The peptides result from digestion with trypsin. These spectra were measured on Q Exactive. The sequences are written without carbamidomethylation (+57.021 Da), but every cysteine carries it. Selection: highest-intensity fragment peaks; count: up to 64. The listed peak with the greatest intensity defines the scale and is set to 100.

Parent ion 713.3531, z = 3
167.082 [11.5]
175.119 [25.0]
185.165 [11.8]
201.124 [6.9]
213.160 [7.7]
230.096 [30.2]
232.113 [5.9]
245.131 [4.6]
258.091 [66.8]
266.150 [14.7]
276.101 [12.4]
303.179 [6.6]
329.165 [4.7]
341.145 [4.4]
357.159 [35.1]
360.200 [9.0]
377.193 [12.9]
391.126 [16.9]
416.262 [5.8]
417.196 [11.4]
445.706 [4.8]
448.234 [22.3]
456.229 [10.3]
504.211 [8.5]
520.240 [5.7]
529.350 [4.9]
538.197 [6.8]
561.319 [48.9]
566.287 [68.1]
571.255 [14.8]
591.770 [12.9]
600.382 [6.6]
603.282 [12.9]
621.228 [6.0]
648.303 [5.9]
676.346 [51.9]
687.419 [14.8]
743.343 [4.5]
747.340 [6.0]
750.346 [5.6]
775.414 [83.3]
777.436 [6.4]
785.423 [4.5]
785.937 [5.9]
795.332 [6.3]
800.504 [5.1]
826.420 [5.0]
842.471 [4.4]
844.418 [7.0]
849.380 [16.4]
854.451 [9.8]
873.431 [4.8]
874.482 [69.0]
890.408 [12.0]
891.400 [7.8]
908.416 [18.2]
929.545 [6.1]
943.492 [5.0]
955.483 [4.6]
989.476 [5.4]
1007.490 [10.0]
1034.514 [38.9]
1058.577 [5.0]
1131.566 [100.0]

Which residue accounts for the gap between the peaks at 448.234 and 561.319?
Gap: 113.085 | Match: leucine or isoleucine (L/I) | Residue mass: 113.084

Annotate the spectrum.
175.119 -> y1 +R; 377.193 -> y3 +AM; 448.234 -> y4 +A; 561.319 -> y5 +L; 676.346 -> y6 +D; 775.414 -> y7 +V; 874.482 -> y8 +V; 1034.514 -> y9 +C; 1131.566 -> y10 +P; 566.287 -> y10^2; 213.160 -> b2 +VI; 603.282 -> b5 +M[Oxidation]QD; 750.346 -> b6 +F; 908.416 -> b8 +TG; 1007.490 -> b9 +V; 844.418 -> b8-CH4SO; 890.408 -> b8-H2O; 891.400 -> b8-NH3; 943.492 -> b9-CH4SO; 989.476 -> b9-H2O; 185.165 -> a2; 230.096 -> int. PC-CO; 258.091 -> int. PC; 276.101 -> int. M[Oxidation]Q; 357.159 -> int. VPC; 391.126 -> int. M[Oxidation]QD; 456.229 -> int. VPCV; 504.211 -> int. IM[Oxidation]QD; 538.197 -> int. M[Oxidation]QDF; 571.255 -> int. PCVVD

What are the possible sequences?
{"VIM[Oxidation]QDFTGVPCVVDLAAMR": "near certain"}

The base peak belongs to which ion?
Ion: y10. m/z: 1131.566. Corresponds to the last 10 residues (PCVVDLAAMR), charge 1+.

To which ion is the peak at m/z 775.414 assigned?
Peak m/z 775.414 -> y7: the last 7 residues (VDLAAMR), charge 1+.

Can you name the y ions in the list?
y1, y3, y4, y5, y6, y7, y8, y9 and y10.

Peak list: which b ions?
b2, b5, b6, b8 and b9.